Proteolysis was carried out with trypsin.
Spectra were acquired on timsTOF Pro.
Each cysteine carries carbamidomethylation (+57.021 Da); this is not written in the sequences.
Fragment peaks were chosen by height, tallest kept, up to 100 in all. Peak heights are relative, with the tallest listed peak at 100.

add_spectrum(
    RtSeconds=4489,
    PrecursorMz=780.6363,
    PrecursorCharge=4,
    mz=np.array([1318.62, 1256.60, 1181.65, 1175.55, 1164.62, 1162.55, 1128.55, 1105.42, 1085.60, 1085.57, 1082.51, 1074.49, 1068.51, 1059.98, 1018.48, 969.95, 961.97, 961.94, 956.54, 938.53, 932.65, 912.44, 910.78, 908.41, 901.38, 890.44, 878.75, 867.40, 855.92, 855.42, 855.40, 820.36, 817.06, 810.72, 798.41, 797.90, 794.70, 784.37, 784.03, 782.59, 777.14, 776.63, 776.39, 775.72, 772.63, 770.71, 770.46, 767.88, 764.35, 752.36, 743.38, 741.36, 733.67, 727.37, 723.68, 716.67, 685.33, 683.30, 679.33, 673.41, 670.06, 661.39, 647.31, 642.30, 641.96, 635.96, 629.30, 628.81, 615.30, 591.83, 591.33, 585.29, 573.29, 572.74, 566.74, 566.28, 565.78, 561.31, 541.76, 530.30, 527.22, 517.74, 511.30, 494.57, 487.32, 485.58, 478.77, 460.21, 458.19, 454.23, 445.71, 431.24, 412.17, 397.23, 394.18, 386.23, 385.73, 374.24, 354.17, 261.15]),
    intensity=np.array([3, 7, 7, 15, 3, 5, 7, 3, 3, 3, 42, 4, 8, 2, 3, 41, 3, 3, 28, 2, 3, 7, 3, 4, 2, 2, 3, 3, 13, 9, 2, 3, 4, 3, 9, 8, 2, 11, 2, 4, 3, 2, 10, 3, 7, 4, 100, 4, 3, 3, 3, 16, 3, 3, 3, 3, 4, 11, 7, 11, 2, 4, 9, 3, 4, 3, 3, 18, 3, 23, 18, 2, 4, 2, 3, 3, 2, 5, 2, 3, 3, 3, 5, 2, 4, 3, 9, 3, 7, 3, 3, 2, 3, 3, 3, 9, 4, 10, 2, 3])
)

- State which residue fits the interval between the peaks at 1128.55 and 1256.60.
  Taking the difference yields 128.05, in agreement with glutamine (Q), residue mass 128.06.

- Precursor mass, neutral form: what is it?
  The calculation (m/z − 1.00728) × 4 returns 3118.516 Da.

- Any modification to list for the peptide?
  No, none.

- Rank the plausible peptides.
  1) RGYALVDDTHQPQIDNDPKWPWIINK (0.90)

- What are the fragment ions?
  261.15: y2; 374.24: y3; 487.32: y4; 673.41: y5; 770.46: y6; 385.73: y6 2+; 956.54: y7; 478.77: y7 2+; 727.37: y24 4+; 561.31: b5; 890.44: b8; 1128.55: b10; 1256.60: b11; 628.81: b11 2+; 741.36: b13 2+; 797.90: b14 2+; 855.42: b15 2+; 912.44: b16 2+; 969.95: b17 2+; 1018.48: b18 2+; 679.33: b18 3+; 1082.51: b19 2+; 1175.55: b20 2+; 776.39: prec-NH3 4+; 397.23: internal PWI; 454.23: internal PQID; 458.19: internal IDND; 683.30: internal PQIDND; 798.41: b14 2+ isotope; 855.92: b15 2+ isotope